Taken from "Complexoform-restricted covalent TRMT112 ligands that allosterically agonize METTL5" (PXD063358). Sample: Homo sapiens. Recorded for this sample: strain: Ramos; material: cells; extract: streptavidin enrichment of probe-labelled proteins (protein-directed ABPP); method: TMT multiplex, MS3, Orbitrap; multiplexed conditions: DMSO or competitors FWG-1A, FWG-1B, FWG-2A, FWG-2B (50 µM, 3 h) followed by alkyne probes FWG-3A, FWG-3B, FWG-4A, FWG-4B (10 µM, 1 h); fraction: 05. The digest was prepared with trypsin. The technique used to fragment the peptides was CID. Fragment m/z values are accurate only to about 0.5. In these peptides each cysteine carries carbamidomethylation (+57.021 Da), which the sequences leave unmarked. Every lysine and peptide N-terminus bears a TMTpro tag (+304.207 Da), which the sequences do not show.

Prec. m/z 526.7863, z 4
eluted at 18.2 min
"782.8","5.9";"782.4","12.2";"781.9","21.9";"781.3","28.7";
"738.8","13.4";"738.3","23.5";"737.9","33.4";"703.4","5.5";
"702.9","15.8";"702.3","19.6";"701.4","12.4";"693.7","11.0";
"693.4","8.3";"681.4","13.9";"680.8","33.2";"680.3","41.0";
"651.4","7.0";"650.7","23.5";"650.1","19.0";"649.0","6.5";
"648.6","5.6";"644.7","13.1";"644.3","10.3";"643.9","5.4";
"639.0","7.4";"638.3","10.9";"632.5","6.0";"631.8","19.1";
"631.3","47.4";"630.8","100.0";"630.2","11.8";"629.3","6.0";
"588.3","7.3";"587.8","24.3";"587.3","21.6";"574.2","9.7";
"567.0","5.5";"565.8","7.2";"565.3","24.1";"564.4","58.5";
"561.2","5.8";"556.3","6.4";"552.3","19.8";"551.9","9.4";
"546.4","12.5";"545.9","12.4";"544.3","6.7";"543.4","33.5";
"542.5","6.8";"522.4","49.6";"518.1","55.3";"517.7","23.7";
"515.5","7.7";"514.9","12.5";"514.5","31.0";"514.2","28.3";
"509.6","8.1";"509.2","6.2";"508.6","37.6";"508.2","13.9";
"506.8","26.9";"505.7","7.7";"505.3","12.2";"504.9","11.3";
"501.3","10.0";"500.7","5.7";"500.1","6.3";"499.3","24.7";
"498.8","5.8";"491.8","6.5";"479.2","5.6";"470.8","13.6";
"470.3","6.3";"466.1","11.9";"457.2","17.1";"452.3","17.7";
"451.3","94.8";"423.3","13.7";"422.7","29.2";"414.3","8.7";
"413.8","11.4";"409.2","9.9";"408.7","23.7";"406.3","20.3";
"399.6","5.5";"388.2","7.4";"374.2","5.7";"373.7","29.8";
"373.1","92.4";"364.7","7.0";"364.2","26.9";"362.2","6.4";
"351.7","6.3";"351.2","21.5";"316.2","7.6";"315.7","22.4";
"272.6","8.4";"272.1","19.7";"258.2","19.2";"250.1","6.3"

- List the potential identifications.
  THSDVSSEQQHLK (confident)

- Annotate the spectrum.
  {"b4^2": 373.1, "b1": 406.3, "y1": 451.3, "y1 isotope": 452.3, "b11^3": 514.5, "precursor-H2O^4": 522.4, "b2": 543.4, "b2 isotope": 544.3, "y2": 564.4, "y2 isotope": 565.3, "y7^2": 587.3, "y8^2": 630.8, "y9^2": 680.3, "y3": 701.4, "b10^2": 702.3, "y10^2": 737.9}

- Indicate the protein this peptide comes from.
  Glucocorticoid receptor (NR3C1, P04150), residues 159 to 171.